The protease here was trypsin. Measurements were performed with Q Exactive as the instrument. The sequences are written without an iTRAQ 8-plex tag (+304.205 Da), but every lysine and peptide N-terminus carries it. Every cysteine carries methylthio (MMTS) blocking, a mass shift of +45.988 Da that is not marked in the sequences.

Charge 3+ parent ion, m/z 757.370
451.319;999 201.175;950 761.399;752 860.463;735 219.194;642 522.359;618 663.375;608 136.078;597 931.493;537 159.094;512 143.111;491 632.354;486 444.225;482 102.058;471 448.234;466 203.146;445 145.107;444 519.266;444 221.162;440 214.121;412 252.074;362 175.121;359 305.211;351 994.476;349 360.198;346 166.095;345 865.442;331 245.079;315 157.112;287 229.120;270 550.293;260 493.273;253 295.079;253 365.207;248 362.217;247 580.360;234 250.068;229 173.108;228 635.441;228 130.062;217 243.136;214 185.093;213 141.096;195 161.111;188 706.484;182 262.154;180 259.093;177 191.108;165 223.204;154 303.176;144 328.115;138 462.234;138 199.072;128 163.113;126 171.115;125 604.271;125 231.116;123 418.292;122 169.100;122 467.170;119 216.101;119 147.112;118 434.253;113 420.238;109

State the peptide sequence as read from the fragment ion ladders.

The precursor's neutral mass is 2269.088 Da, given m/z 757.370 and charge 3+.

Here is the y series, read from the C-terminus and starting from water plus a proton (19.018):
y1 175.121: +156.103 = R
y2 262.154: +87.033 = S
y3 448.234: +186.080 = W
y4 519.266: +71.032 = A
y5 632.354: +113.088 = L/I
y6 761.399: +129.045 = a mass that would fit E
y7 860.463: +99.064 = V
y8 931.493: +71.030 = A
Last y ion to whole peptide (MH+): 1338.60 = an unresolved gap

b-ion ladder, read starting at the N-terminus, from a single proton (1.007):
b2 493.273: +492.266 = a gap consistent with G + M, or S + T, after taking off the terminal +304.21
b3 550.293: +57.020 = G
b4 663.375: +113.082 = L/I
b6 865.442: +202.067 = a gap consistent with A + M, or D + S
b7 994.476: +129.034 = E

Between the cleavages of b 994.476 and y 931.493, by the precursor mass: 345.13 = an unresolved gap

From these steps alone: (492.266 Da)GL(202.067 Da)E(345.13 Da)AV(129.045 Da)LAWSR. L = Leu or Ile.

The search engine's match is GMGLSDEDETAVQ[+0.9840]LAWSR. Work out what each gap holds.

[+304.2054]-GM weighs 492.267, for the gap of 492.266.
SD weighs 202.059, for the gap of 202.067.
DET weighs 345.117, for the gap of 345.13.
Q[+0.9840] weighs 129.043, for the gap of 129.045.
Whole peptide: calculated 2269.084 Da, measured 2269.088.

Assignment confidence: confident
Assignments: 159.09 [imm W], 175.12 [y1], 216.10 [y3-NH3^2], 262.15 [y2], 305.21 [intact tag], 448.23 [y3], 493.27 [b2], 519.27 [y4], 550.29 [b3], 632.35 [y5], 663.38 [b4], 761.40 [y6], 860.46 [y7], 865.44 [b6], 931.49 [y8], 994.48 [b7]